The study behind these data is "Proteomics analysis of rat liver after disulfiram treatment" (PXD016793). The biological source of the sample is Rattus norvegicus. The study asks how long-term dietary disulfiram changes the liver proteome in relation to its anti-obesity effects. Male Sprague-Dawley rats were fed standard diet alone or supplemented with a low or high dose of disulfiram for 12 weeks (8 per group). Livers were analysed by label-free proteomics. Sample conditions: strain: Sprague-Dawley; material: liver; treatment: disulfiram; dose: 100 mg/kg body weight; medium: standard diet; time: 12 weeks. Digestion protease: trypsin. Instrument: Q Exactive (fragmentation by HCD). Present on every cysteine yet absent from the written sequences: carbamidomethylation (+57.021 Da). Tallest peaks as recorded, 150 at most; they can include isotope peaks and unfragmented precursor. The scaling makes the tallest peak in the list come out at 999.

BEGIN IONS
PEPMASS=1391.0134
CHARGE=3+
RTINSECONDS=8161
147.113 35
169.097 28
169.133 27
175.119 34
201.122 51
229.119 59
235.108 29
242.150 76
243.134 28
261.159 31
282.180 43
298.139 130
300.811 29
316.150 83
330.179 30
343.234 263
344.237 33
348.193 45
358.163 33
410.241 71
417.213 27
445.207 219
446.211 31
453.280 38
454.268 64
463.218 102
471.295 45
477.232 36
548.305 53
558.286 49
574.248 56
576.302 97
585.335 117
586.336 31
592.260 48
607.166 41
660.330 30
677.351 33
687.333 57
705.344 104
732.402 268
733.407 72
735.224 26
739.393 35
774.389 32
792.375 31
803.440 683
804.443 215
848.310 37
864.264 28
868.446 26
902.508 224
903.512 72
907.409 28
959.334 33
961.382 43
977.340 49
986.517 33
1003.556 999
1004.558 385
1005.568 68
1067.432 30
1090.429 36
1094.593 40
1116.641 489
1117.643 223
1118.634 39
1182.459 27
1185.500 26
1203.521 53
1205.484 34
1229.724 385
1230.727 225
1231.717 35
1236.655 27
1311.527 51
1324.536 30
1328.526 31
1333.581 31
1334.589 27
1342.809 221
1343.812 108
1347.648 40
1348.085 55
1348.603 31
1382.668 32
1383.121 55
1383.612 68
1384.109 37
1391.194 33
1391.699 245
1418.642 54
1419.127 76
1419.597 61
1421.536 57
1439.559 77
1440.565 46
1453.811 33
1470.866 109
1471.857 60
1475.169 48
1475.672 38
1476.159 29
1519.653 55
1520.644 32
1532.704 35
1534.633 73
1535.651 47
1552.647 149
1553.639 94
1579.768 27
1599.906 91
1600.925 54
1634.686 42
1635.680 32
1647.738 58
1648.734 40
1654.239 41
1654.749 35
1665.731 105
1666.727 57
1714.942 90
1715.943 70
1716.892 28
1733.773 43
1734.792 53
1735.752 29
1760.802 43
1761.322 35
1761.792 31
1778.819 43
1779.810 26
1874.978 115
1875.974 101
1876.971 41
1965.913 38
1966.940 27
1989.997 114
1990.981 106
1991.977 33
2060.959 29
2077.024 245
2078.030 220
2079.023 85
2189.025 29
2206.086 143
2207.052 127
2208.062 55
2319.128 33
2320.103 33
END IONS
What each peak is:
175.12: y1 +R
1205.48: y9
1333.58: y10 +K
1519.65: y12 +AD
1634.69: y13 +D
1733.77: y14 +V
1383.12: y25(2+)
1418.64: y26(2+) +A
1475.17: y27(2+) +L
1760.80: y32(2+)
242.15: b2 +LQ
410.24: b4 +PA
1716.89: b17-18
1874.98: b19-18
1334.59: y10 M+1
1383.61: y25(2+) M+1
1384.11: y25(2+) M+2
1475.67: y27(2+) M+1
1520.64: y12 M+1
1635.68: y13 M+1
1875.97: b19-18 M+1
1876.97: b19-18 M+2
Sequences that fit: {"LQPALQTLDELLAAGEAGTFDIAVVDADKENCTAYYER": "highly likely, 90%"}
Formula: C182H284N46O64S
Calculated monoisotopic mass: 4170.0103 Da
Error: +1.9 ppm
Share of listed intensity explained: 9%
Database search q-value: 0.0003
From protein: Catechol-O-methyltransferase domain containing 1 (Comtd1, A0A8I5ZME1)
Residues: 176-213
Protein's organism: Rattus norvegicus
Neutral mass: 4170.018 Da